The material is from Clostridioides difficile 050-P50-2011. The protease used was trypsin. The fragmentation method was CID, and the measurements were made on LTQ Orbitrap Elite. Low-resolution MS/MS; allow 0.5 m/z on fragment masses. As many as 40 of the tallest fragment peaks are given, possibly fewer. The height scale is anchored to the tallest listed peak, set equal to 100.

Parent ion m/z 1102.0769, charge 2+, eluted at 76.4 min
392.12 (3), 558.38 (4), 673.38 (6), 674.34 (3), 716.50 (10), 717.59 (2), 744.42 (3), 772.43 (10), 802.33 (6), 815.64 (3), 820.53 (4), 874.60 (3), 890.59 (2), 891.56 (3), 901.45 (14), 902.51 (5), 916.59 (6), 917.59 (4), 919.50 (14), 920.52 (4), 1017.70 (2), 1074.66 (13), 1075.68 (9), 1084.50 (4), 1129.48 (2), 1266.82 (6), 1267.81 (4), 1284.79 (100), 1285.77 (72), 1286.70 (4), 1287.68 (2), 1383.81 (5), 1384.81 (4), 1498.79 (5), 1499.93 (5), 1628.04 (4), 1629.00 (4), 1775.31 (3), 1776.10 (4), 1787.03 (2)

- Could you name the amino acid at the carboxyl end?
  R, that is, arginine.

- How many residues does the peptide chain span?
  The peptide is 20 residues long.

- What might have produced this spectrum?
  ESIVFEDVPIGTTVGELIER
Posterior probability: 0.99
Runners-up: none found

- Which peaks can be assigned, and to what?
  - 716.50: y6+
- 815.64: y7+
- 916.59: y8+
- 1017.70: y9+
- 1074.66: y10+
- 1284.79: y12+
- 1383.81: y13+
- 1498.79: y14+
- 1628.04: y15+
- 820.53: b7+
- 919.50: b8+
- 1287.68: b12+
- 1787.03: b17+
- 1266.82: y12-H2O+
- 558.38: b5-H2O+
- 802.33: b7-H2O+
- 901.45: b8-H2O+
- 891.56: a8+
- 717.59: y6+ isotope
- 917.59: y8+ isotope
- 920.52: b8+ isotope
- 1075.68: y10+ isotope
- 1285.77: y12+ isotope
- 1384.81: y13+ isotope
- 1499.93: y14+ isotope
- 1629.00: y15+ isotope

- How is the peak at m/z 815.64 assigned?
  m/z 815.64 is assigned as y7+, that is, the last 7 residues (VGELIER), charge 1+.

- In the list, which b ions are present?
  b7, b8, b12 and b17.